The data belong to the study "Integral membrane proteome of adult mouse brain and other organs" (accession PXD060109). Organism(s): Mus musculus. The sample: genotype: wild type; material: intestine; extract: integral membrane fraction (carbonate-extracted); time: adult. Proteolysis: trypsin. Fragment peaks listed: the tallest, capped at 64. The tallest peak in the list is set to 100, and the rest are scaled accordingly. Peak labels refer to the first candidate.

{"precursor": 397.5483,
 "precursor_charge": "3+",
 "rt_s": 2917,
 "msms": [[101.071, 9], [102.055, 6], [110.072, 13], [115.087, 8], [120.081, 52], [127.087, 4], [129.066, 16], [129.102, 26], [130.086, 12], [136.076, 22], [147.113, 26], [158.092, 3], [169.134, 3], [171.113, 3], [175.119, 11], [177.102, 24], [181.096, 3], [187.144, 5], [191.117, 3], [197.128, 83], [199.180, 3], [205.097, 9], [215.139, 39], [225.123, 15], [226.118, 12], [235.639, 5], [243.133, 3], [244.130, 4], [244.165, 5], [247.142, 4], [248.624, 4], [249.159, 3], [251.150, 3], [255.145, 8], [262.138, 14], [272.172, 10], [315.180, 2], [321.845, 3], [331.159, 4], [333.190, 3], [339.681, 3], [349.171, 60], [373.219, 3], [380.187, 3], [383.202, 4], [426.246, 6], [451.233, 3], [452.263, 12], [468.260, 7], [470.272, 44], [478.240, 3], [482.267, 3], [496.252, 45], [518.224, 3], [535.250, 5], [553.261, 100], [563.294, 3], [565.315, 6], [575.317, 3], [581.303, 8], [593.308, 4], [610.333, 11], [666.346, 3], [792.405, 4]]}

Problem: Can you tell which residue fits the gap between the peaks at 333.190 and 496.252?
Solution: Taking the difference yields 163.062, in agreement with tyrosine (Y), residue mass 163.063.

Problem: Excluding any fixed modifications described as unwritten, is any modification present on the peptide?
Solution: No modifications to list.

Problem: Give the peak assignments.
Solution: y1 +R 175.12, y2 +P 272.17, y3 +T 373.22, y4 +P 470.27, y4++ 235.64, b3 +KGF 333.19, b4 +Y 496.25, b5 +P 593.31, y1-NH3 158.09, y2-NH3 255.15, y4-H2O 452.26, y5-NH3 581.30, y6-NH3++ 339.68, b3-H2O 315.18, b4-H2O 478.24, b8-H2O++ 451.23, a4 468.26, a5 565.32, Imm-Q 101.07, Imm-F 120.08, Imm-Y 136.08

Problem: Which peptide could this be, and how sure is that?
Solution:
#1 KGFYPQPTPR [near certain]

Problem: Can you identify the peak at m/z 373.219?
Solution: Peak m/z 373.219 -> y3: the last 3 residues (TPR), charge 1+.

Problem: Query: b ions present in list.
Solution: b3, b4 and b5.

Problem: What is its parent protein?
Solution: Estradiol 17-beta-dehydrogenase 2 (Hsd17b2, P51658), residues 366 to 375.

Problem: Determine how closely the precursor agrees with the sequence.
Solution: The calculated value is m/z 397.5487, and the resulting error is -1.1 ppm.